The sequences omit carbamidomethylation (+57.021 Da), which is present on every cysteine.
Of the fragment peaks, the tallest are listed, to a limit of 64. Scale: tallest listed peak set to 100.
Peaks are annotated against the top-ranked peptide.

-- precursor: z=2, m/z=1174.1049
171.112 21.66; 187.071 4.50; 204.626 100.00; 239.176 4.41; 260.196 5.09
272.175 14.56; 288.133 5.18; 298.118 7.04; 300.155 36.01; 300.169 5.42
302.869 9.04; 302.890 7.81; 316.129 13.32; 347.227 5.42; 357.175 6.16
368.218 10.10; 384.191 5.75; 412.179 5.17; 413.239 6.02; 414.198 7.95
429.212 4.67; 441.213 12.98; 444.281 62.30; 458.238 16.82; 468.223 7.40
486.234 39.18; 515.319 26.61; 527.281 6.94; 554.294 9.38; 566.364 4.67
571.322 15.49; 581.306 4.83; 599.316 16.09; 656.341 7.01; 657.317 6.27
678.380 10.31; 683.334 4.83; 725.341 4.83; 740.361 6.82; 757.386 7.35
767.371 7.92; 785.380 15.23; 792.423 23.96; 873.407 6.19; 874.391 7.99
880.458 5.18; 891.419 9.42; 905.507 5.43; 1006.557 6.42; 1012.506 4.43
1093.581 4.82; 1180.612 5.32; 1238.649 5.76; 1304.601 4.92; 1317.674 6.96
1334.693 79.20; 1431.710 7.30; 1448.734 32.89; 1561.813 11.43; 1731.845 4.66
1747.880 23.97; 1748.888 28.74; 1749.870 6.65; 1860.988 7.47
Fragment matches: [(444.281, "y(4)"), (486.234, "internal-EWIG"), (300.155, "internal-IGE"), (515.319, "y(5)"), (792.423, "y(7)"), (599.316, "b(5)"), (571.322, "a(5)"), (678.380, "y(6)"), (414.198, "internal-GEIN"), (1006.557, "y(9)"), (357.175, "internal-EIN"), (413.239, "internal-IGEI"), (905.507, "y(8)"), (347.227, "y(3)"), (1180.612, "y(11)"), (260.196, "y(2)"), (581.306, "b(5)-H2O"), (1093.581, "y(10)"), (429.212, "b(3)"), (1731.845, "y(16)-NH3")]
Candidate peptides: {"LEWIGEINPDSSTINYAPSLK": 0.50, "LEWGIEINPDSSTINYAPSLK": 0.35}
Measured neutral mass: 2346.195 Da

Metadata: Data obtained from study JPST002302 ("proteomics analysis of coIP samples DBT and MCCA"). Taxon: Mus musculus. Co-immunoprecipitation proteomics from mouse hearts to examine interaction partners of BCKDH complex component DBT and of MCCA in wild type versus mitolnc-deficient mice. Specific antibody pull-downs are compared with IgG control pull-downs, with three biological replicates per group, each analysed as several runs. The protein sample was treated with trypsin for digestion. The measurements used Q Exactive as the mass spectrometer and HCD for fragmentation.